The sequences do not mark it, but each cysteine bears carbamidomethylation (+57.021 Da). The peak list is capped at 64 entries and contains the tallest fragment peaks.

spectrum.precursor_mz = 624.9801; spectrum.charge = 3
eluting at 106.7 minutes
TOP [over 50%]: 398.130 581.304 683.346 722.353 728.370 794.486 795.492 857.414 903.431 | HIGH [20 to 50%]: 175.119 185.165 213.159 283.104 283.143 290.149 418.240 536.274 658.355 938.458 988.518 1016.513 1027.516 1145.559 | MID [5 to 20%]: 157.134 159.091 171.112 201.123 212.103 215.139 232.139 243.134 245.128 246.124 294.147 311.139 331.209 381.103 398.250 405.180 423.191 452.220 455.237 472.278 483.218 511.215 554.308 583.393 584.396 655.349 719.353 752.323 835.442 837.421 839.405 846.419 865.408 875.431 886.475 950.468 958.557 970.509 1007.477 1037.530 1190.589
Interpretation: RPSNVEYGIEFYSVGR
Chance of being right: 0.99
Next best: none in contention
Molecular formula: C84H125N23O26
Calculated monoisotopic mass: 1871.9166 Da
Precursor error: +1.0 ppm
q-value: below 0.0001
Protein: GTPase Der (der, O67749)
Protein's organism: Aquifex aeolicus
Order taken from the database: R1-N4
Ion assignments: 175.119 y_1, 232.139 y_2, 331.209 y_3, 418.240 y_4, 581.304 y_5, 728.370 y_6, 857.414 y_7, 970.509 y_8, 1027.516 y_9, 1190.589 y_10, 455.237 b_4, 554.308 b_5, 683.346 b_6, 846.419 b_7, 903.431 b_8, 452.220 b_8(2+), 1016.513 b_9, 1145.559 b_10, 839.405 y_7-18, 719.353 b_12-18(2+), 655.349 a_6, 875.431 a_8, 988.518 a_9, 171.112 GI internal, 215.139 IE-28 internal, 243.134 IE internal, 283.143 FY-28 internal, 311.139 FY internal
Probable co-eluting peptide: EGNDLWLEM[Oxidation]K [z=2] - 294.147 y_2, 423.191 y_3, 536.274 y_4, 722.353 y_5, 835.442 y_6, 950.468 y_7

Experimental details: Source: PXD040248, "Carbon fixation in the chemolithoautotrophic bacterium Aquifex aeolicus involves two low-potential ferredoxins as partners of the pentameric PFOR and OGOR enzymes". The biological material was derived from Aquifex aeolicus. Sample details: strain: VF5; material: cells; medium: SME mineral medium with thiosulfate under H2/CO2; time: late exponential phase; extract: total protein extract (5% SDS), S-Trap digestion. Cleavage enzyme: trypsin. Fragmentation by HCD; spectra measured on Q Exactive.